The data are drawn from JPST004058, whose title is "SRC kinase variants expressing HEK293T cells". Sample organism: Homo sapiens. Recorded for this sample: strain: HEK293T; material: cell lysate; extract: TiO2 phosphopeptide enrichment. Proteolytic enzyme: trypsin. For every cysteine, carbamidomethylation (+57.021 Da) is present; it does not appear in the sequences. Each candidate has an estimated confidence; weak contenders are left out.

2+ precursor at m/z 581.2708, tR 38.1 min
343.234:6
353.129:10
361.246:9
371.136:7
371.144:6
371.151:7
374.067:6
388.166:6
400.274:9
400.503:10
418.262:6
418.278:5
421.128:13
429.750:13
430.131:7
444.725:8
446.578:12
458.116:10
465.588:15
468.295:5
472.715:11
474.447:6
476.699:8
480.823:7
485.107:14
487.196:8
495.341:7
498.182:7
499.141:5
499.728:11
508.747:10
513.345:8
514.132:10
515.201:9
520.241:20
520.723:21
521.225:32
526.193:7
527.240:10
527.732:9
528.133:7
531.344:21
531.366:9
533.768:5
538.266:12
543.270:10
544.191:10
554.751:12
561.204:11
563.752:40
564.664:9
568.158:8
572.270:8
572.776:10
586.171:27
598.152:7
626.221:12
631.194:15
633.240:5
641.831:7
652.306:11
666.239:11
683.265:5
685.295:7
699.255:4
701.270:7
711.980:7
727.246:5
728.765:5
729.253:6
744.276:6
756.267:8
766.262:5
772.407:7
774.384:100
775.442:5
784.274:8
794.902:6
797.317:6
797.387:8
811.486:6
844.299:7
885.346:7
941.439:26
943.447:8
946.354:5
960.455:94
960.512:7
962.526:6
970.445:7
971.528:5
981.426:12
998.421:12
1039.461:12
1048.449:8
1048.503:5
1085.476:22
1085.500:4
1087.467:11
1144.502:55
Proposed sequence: SNWY[+79.9663]LGTIK (99%)
Modified residues: phosphorylation on Y4 | Precursor mass error: +0.3 ppm | Explained intensity: 28% | Bonds covered: 5 of 8 | Source protein: ATPase family AAA domain-containing protein 2 (ATAD2, Q6PL18) | Species: Homo sapiens | Stretches of unproven order: S1-N2, T7-K9
Assignments: 361.246 = y3, 418.262 = y4, 531.344 = y5, 774.384 = y6, 960.455 = y7, 388.166 = b3, 631.194 = b4, 744.276 = b5, 343.234 = y3-H2O, 513.345 = y5-H2O, 943.447 = y7-NH3, 371.136 = b3-NH3, 727.246 = b5-NH3, 784.274 = b6-NH3, 998.421 = b8-NH3, 572.270 = p-H2O++, 572.776 = p-H2O++ isotope